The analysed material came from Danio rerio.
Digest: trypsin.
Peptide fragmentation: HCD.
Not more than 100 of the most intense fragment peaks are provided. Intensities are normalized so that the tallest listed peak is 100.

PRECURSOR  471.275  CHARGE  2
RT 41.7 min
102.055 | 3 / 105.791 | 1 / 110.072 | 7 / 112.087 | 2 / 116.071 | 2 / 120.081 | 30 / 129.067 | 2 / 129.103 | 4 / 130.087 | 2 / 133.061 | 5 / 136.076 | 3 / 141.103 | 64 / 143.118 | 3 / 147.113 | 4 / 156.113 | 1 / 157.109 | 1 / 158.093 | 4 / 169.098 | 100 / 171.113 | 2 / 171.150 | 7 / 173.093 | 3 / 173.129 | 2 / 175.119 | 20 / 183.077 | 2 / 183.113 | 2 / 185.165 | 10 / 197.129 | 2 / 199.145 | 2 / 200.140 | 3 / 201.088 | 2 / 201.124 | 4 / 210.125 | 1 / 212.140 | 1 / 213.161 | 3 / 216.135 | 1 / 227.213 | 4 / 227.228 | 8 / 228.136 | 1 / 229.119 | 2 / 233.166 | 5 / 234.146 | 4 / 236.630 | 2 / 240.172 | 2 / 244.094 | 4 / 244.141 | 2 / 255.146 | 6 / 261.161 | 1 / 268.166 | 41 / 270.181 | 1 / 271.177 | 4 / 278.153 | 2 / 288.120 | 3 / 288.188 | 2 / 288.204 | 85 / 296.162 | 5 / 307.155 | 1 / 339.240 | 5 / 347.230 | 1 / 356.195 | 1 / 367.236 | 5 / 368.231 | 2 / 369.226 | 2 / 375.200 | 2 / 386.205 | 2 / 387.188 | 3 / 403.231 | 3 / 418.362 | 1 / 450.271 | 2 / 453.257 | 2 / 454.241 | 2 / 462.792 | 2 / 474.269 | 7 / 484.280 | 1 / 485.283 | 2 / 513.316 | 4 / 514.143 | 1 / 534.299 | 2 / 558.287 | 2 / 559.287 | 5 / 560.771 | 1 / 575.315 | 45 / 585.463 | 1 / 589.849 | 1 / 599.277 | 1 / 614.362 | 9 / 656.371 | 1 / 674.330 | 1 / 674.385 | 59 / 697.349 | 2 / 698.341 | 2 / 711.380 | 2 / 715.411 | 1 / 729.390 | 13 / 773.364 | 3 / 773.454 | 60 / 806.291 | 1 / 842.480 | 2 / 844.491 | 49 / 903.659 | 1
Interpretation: PAVVTADLR - firm, 99%
Modifications: none | Formula: C41H72N12O13 | Monoisotopic mass: 940.5342 Da | Matched intensity: 74% | Cleavages seen: 8 of 8 | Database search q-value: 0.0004 | From protein: Electron transfer flavoprotein subunit beta (etfb, Q7ZV76) | Protein's organism: Danio rerio | Observed mass: 940.535 Da | Stretches of unproven order: none
Matched peaks:
* 175.119 = y1
* 288.204 = y2
* 403.231 = y3
* 474.269 = y4
* 575.315 = y5
* 674.385 = y6
* 773.454 = y7
* 844.491 = y8
* 169.098 = b2
* 268.166 = b3
* 367.236 = b4
* 157.109 = y1-H2O
* 158.093 = y1-NH3
* 271.177 = y2-NH3
* 386.205 = y3-NH3
* 558.287 = y5-NH3
* 656.371 = y6-H2O
* 450.271 = b5-H2O
* 141.103 = a2
* 240.172 = a3
* 339.240 = a4
* 143.118 = int AV-CO
* 171.113 = int AV
* 171.150 = int VV-CO
* 173.093 = int TA
* 173.129 = int VT-CO
* 183.113 = int VT-H2O
* 199.145 = int VV
* 201.124 = int VT
* 229.119 = int DL
* 270.181 = int AVV
* 288.120 = int TAD
* 387.188 = int VTAD
* 112.087 = imm. R-NH3